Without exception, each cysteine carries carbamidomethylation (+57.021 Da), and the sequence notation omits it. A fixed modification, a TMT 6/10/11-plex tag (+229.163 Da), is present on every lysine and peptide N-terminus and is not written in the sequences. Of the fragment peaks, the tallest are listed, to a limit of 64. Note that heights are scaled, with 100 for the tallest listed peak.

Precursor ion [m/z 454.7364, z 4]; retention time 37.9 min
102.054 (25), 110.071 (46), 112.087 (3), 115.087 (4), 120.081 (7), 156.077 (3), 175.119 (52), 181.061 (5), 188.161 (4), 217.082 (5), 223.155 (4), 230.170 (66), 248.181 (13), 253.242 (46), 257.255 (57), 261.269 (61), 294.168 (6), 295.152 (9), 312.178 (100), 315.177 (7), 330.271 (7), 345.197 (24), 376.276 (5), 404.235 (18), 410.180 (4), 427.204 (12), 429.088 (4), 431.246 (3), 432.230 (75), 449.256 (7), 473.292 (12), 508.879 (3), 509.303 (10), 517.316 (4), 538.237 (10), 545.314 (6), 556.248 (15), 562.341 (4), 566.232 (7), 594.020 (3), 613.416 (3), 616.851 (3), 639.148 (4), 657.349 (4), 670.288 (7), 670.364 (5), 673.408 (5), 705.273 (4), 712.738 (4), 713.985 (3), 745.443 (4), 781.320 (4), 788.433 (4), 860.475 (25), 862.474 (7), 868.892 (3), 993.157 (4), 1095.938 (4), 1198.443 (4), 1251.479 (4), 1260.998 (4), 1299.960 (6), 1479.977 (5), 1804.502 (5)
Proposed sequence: DSIKDENEDHR
Match confidence: firm
Alternatives: none in contention
Modified residues: only the fixed ones
Molecular formula: C69[13C]8H124N20[15N]2O28
Matched intensity: 58%
Bond coverage: 9 of 10
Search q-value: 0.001
Protein's organism: Mytilus galloprovincialis
Observed mass: 1814.916 Da
Stretches of unproven order: K4-D5
Peak identities:
102.054 25 imm E
110.071 46 imm H
112.087 3 imm R-NH3
115.087 4 none
120.081 7 none
156.077 3 none
175.119 52 y1
181.061 5 none
188.161 4 none
217.082 5 none
223.155 4 none
230.170 66 tag ion
248.181 13 none
253.242 46 none
257.255 57 none
261.269 61 none
294.168 6 y2-H2O
295.152 9 y2-NH3
312.178 100 y2
315.177 7 none
330.271 7 none
345.197 24 b1
376.276 5 none
404.235 18 a2
410.180 4 y3-NH3
427.204 12 y3
429.088 4 none
431.246 3 none
432.230 75 b2
449.256 7 none
473.292 12 internal-KD
508.879 3 none
509.303 10 b5++
517.316 4 a3
538.237 10 y4-H2O
545.314 6 b3
556.248 15 y4
562.341 4 none
566.232 7 none
594.020 3 none
613.416 3 none
616.851 3 none
639.148 4 none
657.349 4 none
670.288 7 y5
670.364 5 none
673.408 5 internal-SIKD
705.273 4 none
712.738 4 none
713.985 3 none
745.443 4 none
781.320 4 y6-H2O
788.433 4 none
860.475 25 none
862.474 7 none
868.892 3 none
993.157 4 none
1095.938 4 none
1198.443 4 none
1251.479 4 none
1260.998 4 none
1299.960 6 none
1479.977 5 none
1804.502 5 none

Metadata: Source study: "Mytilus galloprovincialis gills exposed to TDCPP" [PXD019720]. The origin of the sample is Mytilus galloprovincialis. Sample conditions: run type: fraction series; material: gills; mixed conditions: control, solvent control (acetone) and TDCPP 10 µg/L at 7 and 28 days; extract: high pH reversed-phase peptide fraction; fraction: fraction 1. Proteins were proteolysed with trypsin. Data acquired on LTQ Orbitrap Elite.